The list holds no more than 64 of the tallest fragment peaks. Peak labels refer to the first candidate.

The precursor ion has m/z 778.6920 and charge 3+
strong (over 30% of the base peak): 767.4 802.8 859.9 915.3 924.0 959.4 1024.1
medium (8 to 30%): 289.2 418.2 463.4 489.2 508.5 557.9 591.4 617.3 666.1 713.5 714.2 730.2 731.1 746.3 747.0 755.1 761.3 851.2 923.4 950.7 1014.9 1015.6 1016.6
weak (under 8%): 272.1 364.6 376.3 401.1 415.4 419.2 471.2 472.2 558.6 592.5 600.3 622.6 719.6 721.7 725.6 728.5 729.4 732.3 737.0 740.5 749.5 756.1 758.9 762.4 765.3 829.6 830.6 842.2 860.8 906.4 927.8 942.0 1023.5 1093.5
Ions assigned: {"272.1": "b2-NH3", "289.2": "b2", "376.3": "y1", "401.1": "b3-NH3", "415.4": "y5++", "418.2": "b3", "419.2": "b3 isotope", "463.4": "y2", "471.2": "b4-H2O", "472.2": "b4-NH3", "489.2": "b4", "508.5": "y6++", "557.9": "y7++", "591.4": "y3", "592.5": "y3 isotope", "600.3": "b5-NH3", "617.3": "b5", "666.1": "y9++", "714.2": "b6-NH3", "728.5": "y4", "729.4": "y4 isotope", "730.2": "y10++", "802.8": "y12++", "829.6": "y5", "859.9": "y13++", "923.4": "y14++", "959.4": "y15++", "1015.6": "y6", "1016.6": "y6 isotope", "1023.5": "y16++"}
Ranked matches:
1. C[Carbamidomethyl]QEAQNGSESEVWTHQSK[TMT6plex] [near certain, 99%]
Chemical formula: C93[13C]4H149N28[15N]O36S | Calculated monoisotopic mass: 2333.0545 Da | Precursor mass error: -0.2 ppm | Intensity explained: 51% | Backbone bonds with an ion: 14 of 17 | Protein: Protein SGT1 homolog (SUGT1, Q9Y2Z0) | Taxon: Homo sapiens

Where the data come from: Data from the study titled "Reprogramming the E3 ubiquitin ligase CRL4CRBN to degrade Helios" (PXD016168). Sampled organism(s): Homo sapiens. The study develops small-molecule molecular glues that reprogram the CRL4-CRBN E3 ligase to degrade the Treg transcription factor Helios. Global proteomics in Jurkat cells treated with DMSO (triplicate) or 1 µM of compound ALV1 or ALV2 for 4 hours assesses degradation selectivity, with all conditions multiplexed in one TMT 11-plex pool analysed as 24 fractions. The sample: run type: fraction series; strain: Jurkat; material: cells; health: T-cell acute lymphoblastic leukemia cell line; time: 4 hours; tmt channels: vehicle (DMSO) x3, ALV1 1 µM, ALV2 1 µM; fraction: 23. For digestion, trypsin was used. Note that the data were acquired on Orbitrap Fusion Lumos with CID fragmentation. Expect fragment mass errors of up to 0.5 m/z.